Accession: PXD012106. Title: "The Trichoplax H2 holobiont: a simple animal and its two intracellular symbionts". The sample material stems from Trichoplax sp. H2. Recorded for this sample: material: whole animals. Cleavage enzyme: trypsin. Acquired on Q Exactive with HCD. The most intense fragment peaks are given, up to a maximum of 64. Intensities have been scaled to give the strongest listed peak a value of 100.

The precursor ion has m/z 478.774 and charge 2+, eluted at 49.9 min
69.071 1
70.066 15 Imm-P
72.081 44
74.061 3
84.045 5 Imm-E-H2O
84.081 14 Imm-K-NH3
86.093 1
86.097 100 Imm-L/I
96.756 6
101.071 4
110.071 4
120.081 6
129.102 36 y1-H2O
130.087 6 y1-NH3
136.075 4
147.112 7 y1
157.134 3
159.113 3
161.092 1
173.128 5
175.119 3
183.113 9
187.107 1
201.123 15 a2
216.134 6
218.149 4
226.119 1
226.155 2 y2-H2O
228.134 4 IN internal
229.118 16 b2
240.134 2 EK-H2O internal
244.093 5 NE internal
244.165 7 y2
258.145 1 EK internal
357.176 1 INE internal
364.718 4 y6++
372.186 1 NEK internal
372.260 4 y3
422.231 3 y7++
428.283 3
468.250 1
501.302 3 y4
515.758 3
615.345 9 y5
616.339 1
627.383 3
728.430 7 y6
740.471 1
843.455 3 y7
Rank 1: LDINEKPK
Confidence: 0.99
Modified residues: none
Protein match: Uncharacterized protein (TRIADDRAFT_25019, B3RXU7)
Location: 255-262
Neutral mass: 955.533 Da